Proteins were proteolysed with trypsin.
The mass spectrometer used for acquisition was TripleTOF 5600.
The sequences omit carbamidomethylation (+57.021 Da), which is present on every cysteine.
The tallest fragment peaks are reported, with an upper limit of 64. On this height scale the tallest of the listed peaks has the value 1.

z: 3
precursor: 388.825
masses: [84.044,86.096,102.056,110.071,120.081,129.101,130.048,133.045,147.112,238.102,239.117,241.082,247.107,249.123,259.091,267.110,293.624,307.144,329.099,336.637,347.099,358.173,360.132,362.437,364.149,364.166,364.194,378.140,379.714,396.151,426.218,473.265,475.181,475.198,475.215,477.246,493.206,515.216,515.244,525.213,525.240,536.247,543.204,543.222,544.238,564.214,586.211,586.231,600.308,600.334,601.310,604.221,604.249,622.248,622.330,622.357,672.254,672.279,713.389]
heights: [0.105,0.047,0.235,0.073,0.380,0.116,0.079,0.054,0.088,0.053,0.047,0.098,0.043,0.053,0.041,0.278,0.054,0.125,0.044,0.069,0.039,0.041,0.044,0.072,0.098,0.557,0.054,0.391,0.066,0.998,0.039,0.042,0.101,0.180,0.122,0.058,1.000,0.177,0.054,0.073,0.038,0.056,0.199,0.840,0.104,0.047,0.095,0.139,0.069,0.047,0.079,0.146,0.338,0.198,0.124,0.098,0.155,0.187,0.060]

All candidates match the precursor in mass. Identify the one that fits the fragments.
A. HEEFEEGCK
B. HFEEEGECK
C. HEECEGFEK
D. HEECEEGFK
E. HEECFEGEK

Answer: A
b and y ions matched: 11 for A, 8 for B, 3 for C, 3 for D and 3 for E.

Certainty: 0.99
Peak identities: 84.044 -> imm(E-H2O) | 102.056 -> imm(E) | 110.071 -> imm(H) | 120.081 -> imm(F) | 129.101 -> y1-H2O | 133.045 -> imm(C(cam)) | 147.112 -> y1 | 238.102 -> y4-H2O++ | 239.117 -> a2 | 241.082 -> internal EE-H2O | 247.107 -> y4++ | 259.091 -> internal EE | 267.110 -> b2 | 307.144 -> y2 | 336.637 -> b5++ | 347.099 -> internal EGC | 364.166 -> y3 | 378.140 -> b3-H2O | 396.151 -> b3 | 475.198 -> y4-H2O | 493.206 -> y4 | 525.213 -> b4-H2O | 543.222 -> b4 | 604.249 -> y5-H2O | 622.248 -> y5 | 672.254 -> b5